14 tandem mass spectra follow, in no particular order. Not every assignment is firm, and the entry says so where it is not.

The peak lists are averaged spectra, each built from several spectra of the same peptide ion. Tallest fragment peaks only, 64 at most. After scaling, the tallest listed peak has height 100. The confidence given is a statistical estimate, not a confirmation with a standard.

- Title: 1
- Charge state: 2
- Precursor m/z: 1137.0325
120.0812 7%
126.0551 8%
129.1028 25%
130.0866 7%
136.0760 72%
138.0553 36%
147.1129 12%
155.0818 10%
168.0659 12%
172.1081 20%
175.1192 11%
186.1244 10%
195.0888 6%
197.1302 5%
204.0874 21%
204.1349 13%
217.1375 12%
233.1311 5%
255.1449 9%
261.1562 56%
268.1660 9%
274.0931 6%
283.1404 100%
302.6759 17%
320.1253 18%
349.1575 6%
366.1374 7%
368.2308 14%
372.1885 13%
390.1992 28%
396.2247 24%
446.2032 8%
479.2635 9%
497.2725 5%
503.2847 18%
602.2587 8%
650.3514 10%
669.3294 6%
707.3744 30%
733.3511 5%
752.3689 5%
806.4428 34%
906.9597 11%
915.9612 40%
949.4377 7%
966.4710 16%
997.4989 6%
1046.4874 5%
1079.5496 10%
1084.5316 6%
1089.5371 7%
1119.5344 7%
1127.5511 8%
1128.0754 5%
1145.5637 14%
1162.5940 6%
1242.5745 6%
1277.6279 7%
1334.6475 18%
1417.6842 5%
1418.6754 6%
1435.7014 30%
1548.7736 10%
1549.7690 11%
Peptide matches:
1) SSYPGQIT(+42.01)GNM(+15.99)IC(+57.02)VGFLEGGK, almost certain
Intensity explained: 55%; Backbone bonds with an ion: 11 of 20; Stretches of unproven order: S1-I7, T8-M11
Ions assigned:
immonium F: 120.0812
y1-18: 129.1028
y1-17: 130.0866
immonium Y: 136.0760
y1: 147.1129
y2-18: 186.1244
y2: 204.1349
y3: 261.1562
PGQ internal: 283.1404
b3-18: 320.1253
y4-18: 372.1885
y4: 390.1992
PGQI internal: 396.2247
YPGQ internal: 446.2032
y5: 503.2847
b6-18: 602.2587
y6: 650.3514
y7: 707.3744
b7: 733.3511
y8: 806.4428
y9-17: 949.4377
y9: 966.4710
y10: 1079.5496
y11-64: 1162.5940

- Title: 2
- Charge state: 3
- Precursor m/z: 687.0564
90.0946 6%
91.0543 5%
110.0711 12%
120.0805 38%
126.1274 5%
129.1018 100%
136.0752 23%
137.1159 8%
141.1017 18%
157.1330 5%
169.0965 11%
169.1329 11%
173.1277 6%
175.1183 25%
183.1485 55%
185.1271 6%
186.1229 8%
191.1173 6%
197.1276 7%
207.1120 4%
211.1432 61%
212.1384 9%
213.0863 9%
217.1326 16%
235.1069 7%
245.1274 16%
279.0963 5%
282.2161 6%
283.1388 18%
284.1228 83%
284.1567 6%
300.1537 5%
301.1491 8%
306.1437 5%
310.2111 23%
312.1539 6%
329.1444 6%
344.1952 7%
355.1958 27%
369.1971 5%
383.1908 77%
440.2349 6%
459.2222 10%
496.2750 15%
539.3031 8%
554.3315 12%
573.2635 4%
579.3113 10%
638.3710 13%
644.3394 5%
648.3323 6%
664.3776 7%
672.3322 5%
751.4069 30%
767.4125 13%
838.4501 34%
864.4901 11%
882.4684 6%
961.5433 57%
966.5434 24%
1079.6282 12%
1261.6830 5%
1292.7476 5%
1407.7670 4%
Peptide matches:
1) A(+42.05)GDVITSLNGKPISSFAALR, highly likely
Intensity explained: 16%; Backbone bonds with an ion: 5 of 19; From protein: Periplasmic serine endoprotease DegP (degP, P0C0V0); Stretches of unproven order: A1-K11, S15-L19
Ions assigned:
immonium F: 120.0805
y1: 175.1183
y6: 664.3776
y7: 751.4069
y8: 864.4901
y9: 961.5433

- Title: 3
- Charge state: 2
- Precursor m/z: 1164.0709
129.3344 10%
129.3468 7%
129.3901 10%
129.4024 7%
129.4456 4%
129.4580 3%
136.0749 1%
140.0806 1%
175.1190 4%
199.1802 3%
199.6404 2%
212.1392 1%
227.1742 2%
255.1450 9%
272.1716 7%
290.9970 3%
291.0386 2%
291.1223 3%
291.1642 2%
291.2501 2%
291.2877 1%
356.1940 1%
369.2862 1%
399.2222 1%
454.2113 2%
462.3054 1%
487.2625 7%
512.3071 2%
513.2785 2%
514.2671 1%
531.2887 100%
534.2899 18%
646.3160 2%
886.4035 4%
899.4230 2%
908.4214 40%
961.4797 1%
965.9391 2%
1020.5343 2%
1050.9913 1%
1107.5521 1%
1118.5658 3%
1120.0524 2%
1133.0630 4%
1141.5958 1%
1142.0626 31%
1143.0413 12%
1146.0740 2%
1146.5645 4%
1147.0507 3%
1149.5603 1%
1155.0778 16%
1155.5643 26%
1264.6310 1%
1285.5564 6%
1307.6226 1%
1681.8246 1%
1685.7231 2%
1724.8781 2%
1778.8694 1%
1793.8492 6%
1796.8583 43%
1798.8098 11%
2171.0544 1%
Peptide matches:
1) IIGIDLGTTNSC(+57.02)VAIMDGTTPR with a sodium ion in place of a proton (+21.982 Da); the site is not settled, highly likely
From protein: Chaperone protein DnaK (dnaK, P0A6Y8)
Ions assigned:
y1: 175.1190
a2: 199.1802
b2: 227.1742
y2-17: 255.1450
y2: 272.1716
y3-17: 356.1940
y5-18: 513.2785
y5-17: 514.2671
y5: 531.2887
b5: 534.2899
y6: 646.3160
y9: 961.4797
y18^2: 965.9391
b10: 1020.5343
y20^2: 1050.9913
b11: 1107.5521
p-18^2: 1155.0778
p-17^2: 1155.5643
y12: 1307.6226
b16: 1681.8246
y17: 1793.8492
b17: 1796.8583

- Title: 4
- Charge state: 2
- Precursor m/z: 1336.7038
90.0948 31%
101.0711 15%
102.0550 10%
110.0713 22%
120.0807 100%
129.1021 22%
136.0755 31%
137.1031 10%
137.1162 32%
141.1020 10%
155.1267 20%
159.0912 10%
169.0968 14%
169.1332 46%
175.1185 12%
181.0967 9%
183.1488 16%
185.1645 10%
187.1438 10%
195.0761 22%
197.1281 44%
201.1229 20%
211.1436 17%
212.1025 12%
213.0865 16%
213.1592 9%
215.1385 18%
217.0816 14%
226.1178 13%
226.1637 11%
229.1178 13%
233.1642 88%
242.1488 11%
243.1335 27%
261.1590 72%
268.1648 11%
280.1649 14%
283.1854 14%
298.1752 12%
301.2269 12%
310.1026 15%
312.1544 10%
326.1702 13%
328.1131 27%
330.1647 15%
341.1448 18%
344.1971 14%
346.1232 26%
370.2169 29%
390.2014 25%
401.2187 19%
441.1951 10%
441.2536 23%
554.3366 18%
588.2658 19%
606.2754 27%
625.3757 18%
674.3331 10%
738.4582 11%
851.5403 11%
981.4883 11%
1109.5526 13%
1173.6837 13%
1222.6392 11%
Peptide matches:
1) FLETDIPVF(+0.98)GIC(+57.02)LGHQLLALASGAK(+0.98), about even
Ions assigned:
immonium Q: 101.0711
immonium E: 102.0550
immonium H: 110.0713
immonium F: 120.0807
y2-18: 201.1229
a2: 233.1642
b2: 261.1590
TDI-18 internal: 312.1544
DIP internal: 326.1702
ETD-18 internal: 328.1131
TDI internal: 330.1647
ETD internal: 346.1232
b3: 390.2014
b5-18: 588.2658
b5: 606.2754

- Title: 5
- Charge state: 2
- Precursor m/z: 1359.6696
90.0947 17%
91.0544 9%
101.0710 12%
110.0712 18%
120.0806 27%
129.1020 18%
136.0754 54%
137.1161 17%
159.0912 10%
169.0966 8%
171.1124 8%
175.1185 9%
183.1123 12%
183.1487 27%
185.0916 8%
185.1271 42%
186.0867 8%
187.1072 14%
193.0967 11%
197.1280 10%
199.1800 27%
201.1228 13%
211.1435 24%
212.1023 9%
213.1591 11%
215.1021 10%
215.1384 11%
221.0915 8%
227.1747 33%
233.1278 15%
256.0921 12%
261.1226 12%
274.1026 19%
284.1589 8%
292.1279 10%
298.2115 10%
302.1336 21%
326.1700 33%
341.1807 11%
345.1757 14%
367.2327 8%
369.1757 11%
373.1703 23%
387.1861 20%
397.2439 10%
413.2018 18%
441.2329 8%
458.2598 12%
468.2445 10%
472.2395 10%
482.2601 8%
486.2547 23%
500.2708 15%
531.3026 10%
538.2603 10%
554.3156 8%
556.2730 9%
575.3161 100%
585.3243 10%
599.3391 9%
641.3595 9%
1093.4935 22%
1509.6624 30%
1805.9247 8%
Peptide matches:
1) ILASDVVSPLDVPGFDNSAMDGYAVR(+10.01), highly likely
Intensity explained: 54%; Backbone bonds with an ion: 8 of 25; From protein: Molybdopterin molybdenumtransferase (moeA, P12281); Stretches of unproven order: S4-D5, V7-V12, P13-D16, N17-D21, G22-V25
Ions assigned:
immonium F: 120.0806
immonium Y: 136.0754
y1: 185.1271
a2: 199.1800
b2: 227.1747
ASD-18 internal: 256.0921
ASD internal: 274.1026
VSP internal: 284.1589
GYA internal: 292.1279
b3: 298.2115
SDV internal: 302.1336
PLD internal: 326.1700
b4-18: 367.2327
DVPG internal: 369.1757
ASDV internal: 373.1703
LASD internal: 387.1861
VSPL internal: 397.2439
SPLD internal: 413.2018
b5-18: 482.2601
b5: 500.2708
y5: 575.3161
b6: 599.3391
y10: 1093.4935
y14: 1509.6624

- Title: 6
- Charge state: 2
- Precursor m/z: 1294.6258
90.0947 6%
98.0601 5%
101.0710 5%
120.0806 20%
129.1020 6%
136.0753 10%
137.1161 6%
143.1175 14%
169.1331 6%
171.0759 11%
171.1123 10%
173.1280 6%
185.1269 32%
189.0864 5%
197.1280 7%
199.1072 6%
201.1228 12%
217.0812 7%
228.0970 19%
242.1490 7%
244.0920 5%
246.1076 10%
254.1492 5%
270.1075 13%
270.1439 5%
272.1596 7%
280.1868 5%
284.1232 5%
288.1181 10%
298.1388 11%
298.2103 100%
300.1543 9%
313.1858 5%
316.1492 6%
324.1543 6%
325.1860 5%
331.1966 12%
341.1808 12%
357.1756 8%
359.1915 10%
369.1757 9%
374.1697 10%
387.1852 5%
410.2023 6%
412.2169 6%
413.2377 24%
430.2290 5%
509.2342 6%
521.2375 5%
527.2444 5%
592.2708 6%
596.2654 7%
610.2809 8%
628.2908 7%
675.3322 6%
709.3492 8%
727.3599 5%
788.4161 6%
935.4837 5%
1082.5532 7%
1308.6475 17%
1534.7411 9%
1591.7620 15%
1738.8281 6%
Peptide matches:
1) STGIADTVLF(+0.98)GPEPEFFLFDDIR(+0.98), about even
Ions assigned:
immonium F: 120.0806
b2-18: 171.0759
b2: 189.0864
b3-18: 228.0970
b3: 246.1076
y2-17: 272.1596
a4: 331.1966
b4-18: 341.1808
b4: 359.1915
y3-17: 387.1852
b5-18: 412.2169
b5: 430.2290
b6-18: 527.2444
b7-18: 628.2908
b8-18: 727.3599

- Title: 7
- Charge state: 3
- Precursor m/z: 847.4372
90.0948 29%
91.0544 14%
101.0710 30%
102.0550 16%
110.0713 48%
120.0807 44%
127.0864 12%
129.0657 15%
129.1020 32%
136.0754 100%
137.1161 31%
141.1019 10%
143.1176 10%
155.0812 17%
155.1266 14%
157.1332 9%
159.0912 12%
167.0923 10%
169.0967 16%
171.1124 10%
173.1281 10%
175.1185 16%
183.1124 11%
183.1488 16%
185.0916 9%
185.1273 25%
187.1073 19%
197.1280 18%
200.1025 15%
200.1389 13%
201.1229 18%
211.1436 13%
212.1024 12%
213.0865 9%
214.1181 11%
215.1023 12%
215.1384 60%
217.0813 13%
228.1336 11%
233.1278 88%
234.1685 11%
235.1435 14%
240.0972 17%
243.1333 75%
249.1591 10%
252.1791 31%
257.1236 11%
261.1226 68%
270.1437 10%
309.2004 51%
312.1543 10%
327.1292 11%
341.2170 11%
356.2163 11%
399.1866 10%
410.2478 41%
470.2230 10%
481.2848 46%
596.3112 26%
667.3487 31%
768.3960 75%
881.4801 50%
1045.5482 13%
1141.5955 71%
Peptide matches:
1) IELSSAQQTDVNLPYITADATGPK(+8.01), almost certain
Intensity explained: 71%; Backbone bonds with an ion: 12 of 23; From protein: Chaperone protein DnaK (dnaK, P0A6Y8); Stretches of unproven order: I1-E2, S4-L13, P14-Y15
Ions assigned:
immonium Q: 101.0710
immonium E: 102.0550
GP-28 internal: 127.0864
immonium Y: 136.0754
y1-18: 137.1161
GP internal: 155.0812
y1: 155.1266
LS-28 internal: 173.1281
LS-18 internal: 183.1124
LP-28 internal: 183.1488
DV-28 internal: 187.1073
AQ internal: 200.1025
NL-28 internal: 200.1389
LS internal: 201.1229
LP internal: 211.1436
VN internal: 214.1181
DV internal: 215.1023
a2: 215.1384
TD internal: 217.0813
NL internal: 228.1336
PY-28 internal: 233.1278
y2-18: 234.1685
b2: 243.1333
y2: 252.1791
QQ internal: 257.1236
PY internal: 261.1226
y3: 309.2004
b3: 356.2163
y4: 410.2478
y5: 481.2848
y6: 596.3112
y7: 667.3487
y8: 768.3960
y9: 881.4801
y11: 1141.5955

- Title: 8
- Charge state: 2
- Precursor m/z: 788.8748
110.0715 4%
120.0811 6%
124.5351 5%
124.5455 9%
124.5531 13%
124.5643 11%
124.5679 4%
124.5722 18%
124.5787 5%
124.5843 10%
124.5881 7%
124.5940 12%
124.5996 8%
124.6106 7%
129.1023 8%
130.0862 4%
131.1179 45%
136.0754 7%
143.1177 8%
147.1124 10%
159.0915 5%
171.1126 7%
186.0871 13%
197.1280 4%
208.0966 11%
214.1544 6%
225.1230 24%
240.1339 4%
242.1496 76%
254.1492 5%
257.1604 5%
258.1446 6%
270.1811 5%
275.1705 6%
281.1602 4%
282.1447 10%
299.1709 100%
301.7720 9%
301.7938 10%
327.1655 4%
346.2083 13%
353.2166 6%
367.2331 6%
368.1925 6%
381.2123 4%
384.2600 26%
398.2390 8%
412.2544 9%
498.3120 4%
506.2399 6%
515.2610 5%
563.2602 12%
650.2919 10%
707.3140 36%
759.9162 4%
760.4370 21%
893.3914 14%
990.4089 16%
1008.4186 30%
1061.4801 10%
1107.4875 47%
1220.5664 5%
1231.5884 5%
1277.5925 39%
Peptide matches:
1) LQGIVS(+86.00)WGSGC(+57.02)AQK, almost certain
Intensity explained: 51%; Backbone bonds with an ion: 11 of 13; Stretches of unproven order: L1-Q2, V5-S6
Ions assigned:
y1-18: 129.1023
y1-17: 130.0862
GI-28 internal: 143.1177
y1: 147.1124
immonium W: 159.0915
GI internal: 171.1126
QG internal: 186.0871
a2: 214.1544
b2-17: 225.1230
b2: 242.1496
y2-18: 257.1604
y2-17: 258.1446
GIV internal: 270.1811
y2: 275.1705
b3-18: 281.1602
b3-17: 282.1447
b3: 299.1709
y3: 346.2083
a4: 384.2600
QGIV internal: 398.2390
b4: 412.2544
y4: 506.2399
y5: 563.2602
y6: 650.2919
y7: 707.3140
y8: 893.3914

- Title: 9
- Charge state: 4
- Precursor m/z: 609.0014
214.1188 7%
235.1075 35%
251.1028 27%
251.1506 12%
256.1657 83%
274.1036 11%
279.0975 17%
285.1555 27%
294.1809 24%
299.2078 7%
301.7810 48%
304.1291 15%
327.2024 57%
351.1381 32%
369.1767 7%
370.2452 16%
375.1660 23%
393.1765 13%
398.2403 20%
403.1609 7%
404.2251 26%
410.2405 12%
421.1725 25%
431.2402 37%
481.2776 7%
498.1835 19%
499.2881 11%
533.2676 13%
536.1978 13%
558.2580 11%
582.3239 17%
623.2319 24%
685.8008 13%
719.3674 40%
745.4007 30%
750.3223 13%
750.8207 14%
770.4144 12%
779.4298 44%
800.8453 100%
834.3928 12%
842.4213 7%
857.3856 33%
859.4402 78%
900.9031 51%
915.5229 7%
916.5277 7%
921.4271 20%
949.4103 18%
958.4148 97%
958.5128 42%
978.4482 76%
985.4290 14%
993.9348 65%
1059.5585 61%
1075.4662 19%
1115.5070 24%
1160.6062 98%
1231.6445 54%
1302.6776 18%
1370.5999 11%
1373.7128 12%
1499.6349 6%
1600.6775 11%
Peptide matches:
1) ADYADSLT(+79.97)ENGTHGSDSVESAAR, more likely than not
2) ADYADSLTENGT(+79.97)HGSDSVESAAR, less likely
These differ only in where the modification sits.
From protein: Nucleoside diphosphate kinase (ndk, P0A763)
Ions assigned, assuming the first:
a4: 393.1765
b4-18: 403.1609
y4: 404.2251
b4: 421.1725
y5: 533.2676
b5: 536.1978
y11^2: 558.2580
b6: 623.2319
y14-17^2: 685.8008
y7: 719.3674
y15-17^2: 750.3223
y15-17^2 M+1: 750.8207
y8: 834.3928
y9: 921.4271
y10: 978.4482
y11: 1115.5070
y14-17: 1370.5999
y15-17: 1499.6349

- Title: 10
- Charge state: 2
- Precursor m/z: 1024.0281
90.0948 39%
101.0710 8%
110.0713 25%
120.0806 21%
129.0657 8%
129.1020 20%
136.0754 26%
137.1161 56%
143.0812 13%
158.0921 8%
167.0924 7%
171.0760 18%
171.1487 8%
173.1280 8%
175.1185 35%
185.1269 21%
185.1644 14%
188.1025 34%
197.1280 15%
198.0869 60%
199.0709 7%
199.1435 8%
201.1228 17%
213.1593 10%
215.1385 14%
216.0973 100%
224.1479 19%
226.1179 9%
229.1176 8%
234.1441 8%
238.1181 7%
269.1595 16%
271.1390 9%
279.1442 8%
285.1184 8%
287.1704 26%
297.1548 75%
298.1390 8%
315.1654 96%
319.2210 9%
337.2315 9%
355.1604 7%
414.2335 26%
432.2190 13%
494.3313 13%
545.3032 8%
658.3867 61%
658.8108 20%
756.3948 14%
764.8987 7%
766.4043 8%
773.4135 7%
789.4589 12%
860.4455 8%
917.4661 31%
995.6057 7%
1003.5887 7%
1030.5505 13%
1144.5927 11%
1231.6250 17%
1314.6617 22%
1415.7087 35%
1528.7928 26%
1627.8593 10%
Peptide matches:
1) NTVVIM(+57.02)TSNLGSDLIQER, almost certain
Intensity explained: 58%; Backbone bonds with an ion: 13 of 17; From protein: Chaperone protein ClpB (clpB, P63284); Stretches of unproven order: N1-T2, I5-T7, Q16-E17
Ions assigned:
immonium Q: 101.0710
y1-17: 158.0921
VV-28 internal: 171.1487
TV-28 internal: 173.1280
y1: 175.1185
VI-28 internal: 185.1644
a2: 188.1025
b2-18: 198.0869
b2-17: 199.0709
VV internal: 199.1435
TV internal: 201.1228
VI internal: 213.1593
b2: 216.0973
DL internal: 229.1176
a3: 287.1704
b3-18: 297.1548
b3-17: 298.1390
b3: 315.1654
b4: 414.2335
y3: 432.2190
y4: 545.3032
y5: 658.3867
y6: 773.4135
y7: 860.4455
y8: 917.4661
y9: 1030.5505
y10: 1144.5927
y11: 1231.6250
y12-18: 1314.6617

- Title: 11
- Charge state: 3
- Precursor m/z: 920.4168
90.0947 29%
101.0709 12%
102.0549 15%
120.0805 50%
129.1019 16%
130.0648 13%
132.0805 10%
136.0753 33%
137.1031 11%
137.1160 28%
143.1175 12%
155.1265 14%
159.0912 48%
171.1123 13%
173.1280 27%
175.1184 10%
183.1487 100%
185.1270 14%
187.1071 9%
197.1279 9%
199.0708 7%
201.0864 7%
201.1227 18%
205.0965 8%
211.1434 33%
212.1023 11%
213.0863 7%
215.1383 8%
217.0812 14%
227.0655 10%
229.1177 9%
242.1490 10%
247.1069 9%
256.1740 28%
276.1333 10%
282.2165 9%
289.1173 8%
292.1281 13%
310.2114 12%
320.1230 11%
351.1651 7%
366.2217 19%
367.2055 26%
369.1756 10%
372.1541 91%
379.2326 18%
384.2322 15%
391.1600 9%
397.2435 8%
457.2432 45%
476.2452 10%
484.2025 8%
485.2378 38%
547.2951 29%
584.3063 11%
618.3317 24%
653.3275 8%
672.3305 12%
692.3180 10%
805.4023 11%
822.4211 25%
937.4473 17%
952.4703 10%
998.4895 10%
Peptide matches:
1) QYPIVSIEDGLDESDWDGFAYQTK(-17.03), about even
Ions assigned:
a1: 101.0709
immonium E: 102.0549
immonium F: 120.0805
immonium Y: 136.0753
immonium W: 159.0912
GFA internal: 276.1333
b2: 292.1281
PIV internal: 310.2114
DGF internal: 320.1230
b3-17: 372.1541
DGFA internal: 391.1600
PIVS internal: 397.2435
b4-17: 485.2378
b5-17: 584.3063

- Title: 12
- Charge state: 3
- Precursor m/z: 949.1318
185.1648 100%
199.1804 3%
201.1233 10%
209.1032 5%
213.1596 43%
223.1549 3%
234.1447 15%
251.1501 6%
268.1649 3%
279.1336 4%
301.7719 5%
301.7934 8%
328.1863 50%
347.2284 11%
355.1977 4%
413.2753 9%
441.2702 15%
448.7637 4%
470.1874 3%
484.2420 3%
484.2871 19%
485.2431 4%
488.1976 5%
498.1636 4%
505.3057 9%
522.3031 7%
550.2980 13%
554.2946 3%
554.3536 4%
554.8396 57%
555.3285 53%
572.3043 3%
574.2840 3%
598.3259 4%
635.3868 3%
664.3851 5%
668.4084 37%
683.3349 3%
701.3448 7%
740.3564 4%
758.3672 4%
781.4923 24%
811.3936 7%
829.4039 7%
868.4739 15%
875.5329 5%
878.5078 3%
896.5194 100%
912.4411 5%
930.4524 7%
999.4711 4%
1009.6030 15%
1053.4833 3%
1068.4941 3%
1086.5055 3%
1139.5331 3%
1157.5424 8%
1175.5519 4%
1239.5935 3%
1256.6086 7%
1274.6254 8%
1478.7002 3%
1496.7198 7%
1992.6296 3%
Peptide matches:
1) LVSWYDNETGYS(+79.97)NKVLDLIAHISK, less likely
2) LVSWY(+79.97)DNETGYSNKVLDLIAHISK, less likely
3) LVS(+79.97)WYDNETGYSNKVLDLIAHISK, less likely
4) LVSWYDNET(+79.97)GYSNKVLDLIAHISK, less likely
These differ only in where the modification sits.
Ions assigned, assuming the first:
a2: 185.1648
IS internal: 201.1233
AH internal: 209.1032
b2: 213.1596
HI-28 internal: 223.1549
y2: 234.1447
HI internal: 251.1501
VLD internal: 328.1863
y3: 347.2284
VLDL internal: 441.2702
y8^2: 448.7637
y4: 484.2871
y9^2: 505.3057
y10^2: 554.8396
y5: 555.3285
y6: 668.4084
y7: 781.4923
y8-18: 878.5078
y8: 896.5194
y9: 1009.6030

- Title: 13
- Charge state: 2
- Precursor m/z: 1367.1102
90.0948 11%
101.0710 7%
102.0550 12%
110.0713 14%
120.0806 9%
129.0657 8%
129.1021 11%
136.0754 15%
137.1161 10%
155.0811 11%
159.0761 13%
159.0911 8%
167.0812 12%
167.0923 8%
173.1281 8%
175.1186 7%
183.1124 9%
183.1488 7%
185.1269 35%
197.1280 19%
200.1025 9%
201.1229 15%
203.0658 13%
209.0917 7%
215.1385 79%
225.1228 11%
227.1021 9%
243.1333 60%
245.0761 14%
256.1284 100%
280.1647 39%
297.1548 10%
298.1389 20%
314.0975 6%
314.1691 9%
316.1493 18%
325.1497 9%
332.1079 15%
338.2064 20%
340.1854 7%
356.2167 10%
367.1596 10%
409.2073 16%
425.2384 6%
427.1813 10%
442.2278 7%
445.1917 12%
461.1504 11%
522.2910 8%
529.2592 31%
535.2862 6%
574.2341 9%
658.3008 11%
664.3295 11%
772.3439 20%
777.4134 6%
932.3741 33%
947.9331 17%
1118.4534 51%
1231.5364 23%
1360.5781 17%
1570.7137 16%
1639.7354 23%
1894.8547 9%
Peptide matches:
1) EILSDEPGM(+57.02)SPLEIWC(+57.02)NESQER(+57.02), about even
Ions assigned:
immonium Q: 101.0710
a1: 102.0550
immonium W: 159.0911
a2: 215.1385
b2-18: 225.1228
b2: 243.1333
b3-18: 338.2064
b3: 356.2167
b4-18: 425.2384

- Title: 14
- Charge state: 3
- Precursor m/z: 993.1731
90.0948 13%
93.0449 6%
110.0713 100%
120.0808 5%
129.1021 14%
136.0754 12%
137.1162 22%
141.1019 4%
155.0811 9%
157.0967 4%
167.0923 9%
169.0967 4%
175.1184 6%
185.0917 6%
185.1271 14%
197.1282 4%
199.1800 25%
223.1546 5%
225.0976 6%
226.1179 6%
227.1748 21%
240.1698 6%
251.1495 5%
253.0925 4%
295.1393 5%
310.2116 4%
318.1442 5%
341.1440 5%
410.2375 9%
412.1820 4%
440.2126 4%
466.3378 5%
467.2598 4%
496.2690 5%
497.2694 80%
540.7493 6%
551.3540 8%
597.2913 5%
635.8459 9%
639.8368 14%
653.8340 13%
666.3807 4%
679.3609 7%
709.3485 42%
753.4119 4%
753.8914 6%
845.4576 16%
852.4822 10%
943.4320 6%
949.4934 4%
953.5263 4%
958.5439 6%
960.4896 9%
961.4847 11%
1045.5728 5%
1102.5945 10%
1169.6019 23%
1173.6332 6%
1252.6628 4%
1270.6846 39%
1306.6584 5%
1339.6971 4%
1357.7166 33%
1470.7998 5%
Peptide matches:
1) ILAM(+57.02)LGDSVTTDHISPAGSIK(+57.02)PDSPAGR(+57.02), less likely
2) ILAM(+57.02)LGDSVTTDH(+57.02)ISPAGSIKPDSPAGR(+57.02), less likely
These differ only in where the modification sits.
Ions assigned, assuming the first:
immonium H: 110.0713
a2: 199.1800
PAG internal: 226.1179
b2: 227.1748
y4-17: 440.2126
b7-18: 753.4119
b14-18^2: 753.8914
y18^2: 960.4896
b21-18^2: 1102.5945
y12-17: 1252.6628

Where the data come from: Source species: Escherichia coli. Ion dissociation was performed by HCD.